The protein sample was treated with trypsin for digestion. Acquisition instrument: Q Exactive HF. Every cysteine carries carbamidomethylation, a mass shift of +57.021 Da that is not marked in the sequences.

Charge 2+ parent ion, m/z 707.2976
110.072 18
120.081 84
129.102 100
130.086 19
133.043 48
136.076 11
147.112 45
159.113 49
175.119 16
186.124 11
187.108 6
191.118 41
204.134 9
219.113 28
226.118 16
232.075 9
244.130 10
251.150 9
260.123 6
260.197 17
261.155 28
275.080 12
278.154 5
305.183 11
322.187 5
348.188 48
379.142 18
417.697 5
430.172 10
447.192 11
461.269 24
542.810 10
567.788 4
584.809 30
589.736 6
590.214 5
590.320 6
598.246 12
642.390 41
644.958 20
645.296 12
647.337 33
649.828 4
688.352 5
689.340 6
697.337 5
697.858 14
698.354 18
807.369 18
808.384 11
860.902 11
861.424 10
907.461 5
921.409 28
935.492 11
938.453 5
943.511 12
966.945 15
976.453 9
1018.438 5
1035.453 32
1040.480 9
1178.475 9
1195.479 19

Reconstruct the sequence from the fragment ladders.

Taking the precursor at m/z 707.2976 with its charge of 2+, we get a neutral mass of 1412.581 Da.

y ions, from the C-terminus, starting at water plus a proton (19.018):
y1 147.112: +128.094 = K
y2 261.155: +114.043 = N
y3 348.188: +87.033 = S
y4 461.269: +113.081 = L/I
y5 590.320: +129.051 = E
y6 647.337: +57.017 = G
y7 807.369: +160.032 = C(+57.02)
y8 921.409: +114.040 = N
y9 1035.453: +114.044 = N
y10 1195.479: +160.026 = C(+57.02)
Delta (MH+ - last y): 218.11 = possibly A + F

Here is the b series, read from the N-terminus and starting from a proton (1.007):
b2 219.113: +218.106 = possibly A + F
b3 379.142: +160.029 = C(+57.02)

Putting the steps together: (218.106 Da)CNNCGELSNK. This is not a full sequence. Any L could be I.

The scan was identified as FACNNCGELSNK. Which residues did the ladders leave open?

218.106: FA, 218.106 by calculation
The peptide's calculated mass is 1412.581 Da.

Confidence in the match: 99%
Fragment annotation:
y1	147.11
y2	261.16
y3	348.19
y4	461.27
y5	590.32
y6	647.34
y7	807.37
y8	921.41
y9	1035.45
y10	1195.48
y10++	598.25
b2	219.11
b3	379.14
y1-H2O	129.10
y1-NH3	130.09
y2-NH3	244.13
y9-NH3	1018.44
y10-NH3	1178.48
y10-NH3++	589.74
b5-NH3	590.21
a2	191.12
int(AC)	232.08
int(CN)	275.08
Imm-F	120.08
Imm-C(cam)	133.04